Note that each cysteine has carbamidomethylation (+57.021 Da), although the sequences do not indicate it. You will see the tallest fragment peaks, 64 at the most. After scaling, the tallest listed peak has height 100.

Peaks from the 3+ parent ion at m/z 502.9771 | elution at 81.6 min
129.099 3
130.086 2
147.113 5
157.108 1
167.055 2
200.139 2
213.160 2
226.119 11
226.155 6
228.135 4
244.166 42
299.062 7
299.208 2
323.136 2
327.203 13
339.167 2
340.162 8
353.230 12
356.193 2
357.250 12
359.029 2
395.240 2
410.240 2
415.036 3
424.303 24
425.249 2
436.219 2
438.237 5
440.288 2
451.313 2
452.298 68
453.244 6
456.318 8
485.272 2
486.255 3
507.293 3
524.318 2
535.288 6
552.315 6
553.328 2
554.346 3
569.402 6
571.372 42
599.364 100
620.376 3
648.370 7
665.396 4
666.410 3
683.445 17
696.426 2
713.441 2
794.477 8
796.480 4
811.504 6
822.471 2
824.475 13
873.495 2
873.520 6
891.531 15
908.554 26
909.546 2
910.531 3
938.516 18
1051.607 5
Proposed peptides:
#1 RPVVFPQNLVLPK, very strong, 99%
Error: +0.8 ppm | Share of listed intensity explained: 85% | Precursor neutral mass: 1505.909 Da
Assignments:
- b5, 599.364
- b4, 452.298
- y2, 244.166
- a5, 571.372
- y8, 908.554
- a4, 424.303
- b8, 938.516
- y6, 683.445
- y8-NH3, 891.531
- b7, 824.475
- int. NLV, 327.203
- y3, 357.250
- b3, 353.230
- int. PQ, 226.119
- int. PQN, 340.162
- y4, 456.318
- y7-NH3, 794.477
- y7, 811.504
- y5, 569.402
- y2-H2O, 226.155
- int. PQNL, 453.244
- int. PQNLV, 552.315
- y1, 147.113
- b9, 1051.607
- int. NL, 228.135
- a7, 796.480
- int. PQNLVL, 665.396
- a8, 910.531
- b6, 696.426
- int. NLVL, 440.288
- int. NL-CO, 200.139
- int. QNL, 356.193
- int. LV, 213.160
- y1-NH3, 130.086

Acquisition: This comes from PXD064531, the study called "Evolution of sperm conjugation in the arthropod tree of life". Enzymatic digestion was performed using trypsin. MS/MS acquired on Orbitrap Fusion Lumos.